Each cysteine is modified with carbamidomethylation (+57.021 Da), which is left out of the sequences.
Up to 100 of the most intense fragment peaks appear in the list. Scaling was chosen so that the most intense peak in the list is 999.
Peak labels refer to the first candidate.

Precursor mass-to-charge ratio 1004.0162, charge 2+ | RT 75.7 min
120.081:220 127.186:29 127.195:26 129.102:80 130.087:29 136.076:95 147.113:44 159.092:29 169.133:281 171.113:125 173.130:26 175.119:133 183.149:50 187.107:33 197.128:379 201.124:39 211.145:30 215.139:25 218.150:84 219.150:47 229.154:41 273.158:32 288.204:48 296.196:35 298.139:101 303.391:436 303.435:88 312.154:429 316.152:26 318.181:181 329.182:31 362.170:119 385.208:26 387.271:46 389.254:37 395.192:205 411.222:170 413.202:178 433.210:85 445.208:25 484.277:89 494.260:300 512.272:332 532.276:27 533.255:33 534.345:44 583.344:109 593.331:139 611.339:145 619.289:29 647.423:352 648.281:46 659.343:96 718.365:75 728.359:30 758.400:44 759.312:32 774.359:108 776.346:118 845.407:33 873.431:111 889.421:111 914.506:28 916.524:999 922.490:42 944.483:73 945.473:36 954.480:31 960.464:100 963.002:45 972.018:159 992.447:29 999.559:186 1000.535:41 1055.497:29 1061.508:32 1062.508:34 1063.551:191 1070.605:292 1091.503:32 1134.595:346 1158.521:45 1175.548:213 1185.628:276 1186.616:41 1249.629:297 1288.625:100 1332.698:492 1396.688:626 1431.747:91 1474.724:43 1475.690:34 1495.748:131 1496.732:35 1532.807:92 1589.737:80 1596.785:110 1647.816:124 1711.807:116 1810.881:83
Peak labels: 175.12 y1; 288.20 y2; 387.27 y3; 534.35 y4; 647.42 y5; 916.52 y8; 1063.55 y9; 532.28 y9 2+; 1134.60 y10; 1249.63 y11; 1396.69 y12; 1495.75 y13; 1596.79 y14; 1810.88 y16; 954.48 y17 2+; 197.13 b2; 296.20 b3; 411.22 b4; 512.27 b5; 611.34 b6; 758.40 b7; 873.43 b8; 944.48 b9; 1091.50 b10; 999.56 y9-CH4SO; 1185.63 y11-CH4SO; 1332.70 y12-CH4SO; 1532.81 y14-CH4SO; 945.47 y17-H2O 2+; 494.26 b5-H2O; 593.33 b6-H2O; 169.13 a2; 484.28 a5; 583.34 a6; 972.02 precursor-CH4SO 2+; 201.12 int(TV); 298.14 int(VDT-H2O); 312.15 int(PVD); 316.15 int(VDT); 362.17 int(VFD); 413.20 int(PVDT); 433.21 int(VFDA); 120.08 imm. F
Sequence: VPVDTVFDAM(+15.99)PGDLFVLR
Match probability: 0.99
Alternatives: none
Mods: oxidation on M10; Elemental formula: C92H143N21O27S; Matched intensity: 66%; Bonds covered: 15 of 17; Measured neutral mass: 2006.018 Da; Stretches of unproven order: P11-D13

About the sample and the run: The sample was digested using trypsin. The method of fragmentation was HCD.